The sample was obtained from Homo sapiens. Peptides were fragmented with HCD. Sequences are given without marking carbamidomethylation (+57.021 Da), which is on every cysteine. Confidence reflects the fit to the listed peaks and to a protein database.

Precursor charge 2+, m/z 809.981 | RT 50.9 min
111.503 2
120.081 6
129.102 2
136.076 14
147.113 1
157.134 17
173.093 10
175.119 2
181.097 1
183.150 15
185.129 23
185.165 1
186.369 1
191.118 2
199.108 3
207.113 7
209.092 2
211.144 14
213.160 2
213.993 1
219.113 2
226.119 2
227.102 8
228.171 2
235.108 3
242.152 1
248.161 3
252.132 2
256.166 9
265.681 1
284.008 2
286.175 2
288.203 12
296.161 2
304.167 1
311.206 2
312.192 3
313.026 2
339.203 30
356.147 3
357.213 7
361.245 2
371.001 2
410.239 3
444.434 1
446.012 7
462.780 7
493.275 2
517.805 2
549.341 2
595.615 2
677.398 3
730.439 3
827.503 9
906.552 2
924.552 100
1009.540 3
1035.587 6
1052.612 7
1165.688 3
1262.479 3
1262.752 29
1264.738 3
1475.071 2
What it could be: {"AIATPLQPPSILEIR": "99%"}
Molecular formula: C74H127N19O21
Calculated mass: 1617.9454 Da
Protein match: Aryl hydrocarbon receptor (AHR, P35869)
Position in protein: 267-281
Species: Homo sapiens
Residues the ladder does not order: A1-I2, P9-E13
Labelled peaks:
- a2, 157.134
- internal-AT, 173.093
- y1, 175.119
- internal-TP-H2O, 181.097
- internal-PL-CO, 183.150
- b2, 185.129
- internal-TP, 199.108
- internal-PL, 211.144
- internal-QP, 226.119
- a3, 228.171
- internal-LQ, 242.152
- b3, 256.166
- internal-IAT, 286.175
- y2, 288.203
- internal-TPL, 312.192
- b4-H2O, 339.203
- b4, 357.213
- y8^2+, 462.780
- y9-H2O^2+, 517.805
- b6-H2O, 549.341
- b7-H2O, 677.398
- y7, 827.503
- y8, 924.552
- y9-NH3, 1035.587
- y9, 1052.612
- y10, 1165.688
- y11, 1262.752